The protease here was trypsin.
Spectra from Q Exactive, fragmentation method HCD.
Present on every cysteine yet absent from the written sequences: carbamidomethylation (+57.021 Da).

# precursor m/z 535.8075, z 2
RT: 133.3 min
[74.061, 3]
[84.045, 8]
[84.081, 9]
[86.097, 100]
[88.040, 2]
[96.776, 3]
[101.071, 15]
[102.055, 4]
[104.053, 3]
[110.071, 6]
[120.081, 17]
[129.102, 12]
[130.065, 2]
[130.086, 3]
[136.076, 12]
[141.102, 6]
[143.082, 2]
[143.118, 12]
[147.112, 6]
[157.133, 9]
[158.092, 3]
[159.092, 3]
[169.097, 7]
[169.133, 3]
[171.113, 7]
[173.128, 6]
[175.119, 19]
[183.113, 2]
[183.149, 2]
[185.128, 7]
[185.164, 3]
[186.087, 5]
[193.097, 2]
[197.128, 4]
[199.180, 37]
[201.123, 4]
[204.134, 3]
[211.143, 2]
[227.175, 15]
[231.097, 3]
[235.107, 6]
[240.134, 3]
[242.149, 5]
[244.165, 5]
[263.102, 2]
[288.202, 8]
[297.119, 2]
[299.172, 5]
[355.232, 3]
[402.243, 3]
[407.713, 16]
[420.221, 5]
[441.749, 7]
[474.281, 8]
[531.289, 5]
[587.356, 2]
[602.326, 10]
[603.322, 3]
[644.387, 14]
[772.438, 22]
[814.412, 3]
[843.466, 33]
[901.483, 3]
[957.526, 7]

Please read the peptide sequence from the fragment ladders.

The precursor appears at m/z 535.8075 with charge 2+; its neutral mass is 1069.600 Da.

Take water plus a proton (19.018) as the start and read the y series from the C-terminus:
y1 175.119: +156.101 = R
y2 288.202: +113.083 = L/I
y3 474.281: +186.079 = W
y5 644.387: +170.106 = possibly A + V, or G + L/I
y6 772.438: +128.051 = Q
y8 957.526: +185.088 = possibly A + N, or G + Q
Gap between the last y ion and the whole peptide (MH+): 113.08 = L/I

b-ion series, N-terminus onward, starting at 1.007 (a proton):
b2 171.113: +170.106 = possibly A + V, or G + L/I
b3 299.172: +128.059 = Q

Given the precursor mass, the b ion at 171.113 and the y ion at 957.526 break bonds that are 57.02 apart: G

Partial sequence: LGQQ(170.106 Da)WLR. Mass does not tell L from I, so L stands for either.

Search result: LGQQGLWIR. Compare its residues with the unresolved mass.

Gap 170.106 -> GL (170.106)
Total: 1069.603 Da calculated, 1069.600 Da from the precursor.

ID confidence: high
Fragment assignments:
imm(Q-NH3): 84.045
imm(L/I): 86.097
imm(Q): 101.071
a2: 143.118
y1-NH3: 158.092
imm(W): 159.092
b2: 171.113
y1: 175.119
y2: 288.202
b3: 299.172
y3: 474.281
y5: 644.387
y6: 772.438
y8: 957.526